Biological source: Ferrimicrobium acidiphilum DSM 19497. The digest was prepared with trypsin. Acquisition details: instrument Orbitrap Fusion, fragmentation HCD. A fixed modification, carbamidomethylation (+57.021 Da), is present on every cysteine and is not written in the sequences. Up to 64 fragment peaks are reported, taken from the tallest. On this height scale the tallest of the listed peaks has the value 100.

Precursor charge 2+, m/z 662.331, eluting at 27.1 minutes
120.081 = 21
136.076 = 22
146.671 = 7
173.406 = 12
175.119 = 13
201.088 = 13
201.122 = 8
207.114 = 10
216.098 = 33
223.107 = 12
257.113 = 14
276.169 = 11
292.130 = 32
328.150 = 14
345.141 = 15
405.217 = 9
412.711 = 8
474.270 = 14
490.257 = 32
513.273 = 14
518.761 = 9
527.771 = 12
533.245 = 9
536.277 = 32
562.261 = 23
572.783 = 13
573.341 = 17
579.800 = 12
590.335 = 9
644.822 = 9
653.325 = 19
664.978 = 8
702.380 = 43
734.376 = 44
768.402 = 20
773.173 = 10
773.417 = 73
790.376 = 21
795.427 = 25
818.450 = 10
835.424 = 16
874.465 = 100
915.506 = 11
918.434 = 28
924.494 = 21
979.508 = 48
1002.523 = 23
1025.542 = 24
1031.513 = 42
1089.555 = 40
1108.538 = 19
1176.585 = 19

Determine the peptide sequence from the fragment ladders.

Precursor m/z = 662.331, charge = 2+, neutral mass = 1322.647 Da.

y ladder (C-terminus first), start = water + proton (19.018):
y1 175.119: +156.101 = R
y? 474.270: +299.151 = possibly L/I + W (order not shown)
y? 573.341: +99.071 = V
y? 702.380: +129.039 = E
y? 773.417: +71.037 = A
y? 874.465: +101.048 = T
y? 1002.523: +128.058 = Q
y? 1089.555: +87.032 = S
y? 1176.585: +87.030 = S
The last y ion falls 147.07 short of MH+, which corresponds to F

That gives FSSQTAEV[gap 299.151]R; these steps do not settle the rest.

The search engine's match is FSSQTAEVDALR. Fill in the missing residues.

DAL weighs 299.148, for the gap of 299.151.
Calculated mass 1322.647 Da; observed 1322.647 Da.

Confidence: near certain, 99%
Explained peaks: 175.119 = y1 | 474.270 = y4 | 573.341 = y5 | 702.380 = y6 | 773.417 = y7 | 874.465 = y8 | 1002.523 = y9 | 1089.555 = y10 | 1176.585 = y11 | 536.277 = y10-18^2 | 207.114 = a2 | 653.325 = precursor-18^2 | 120.081 = imm. F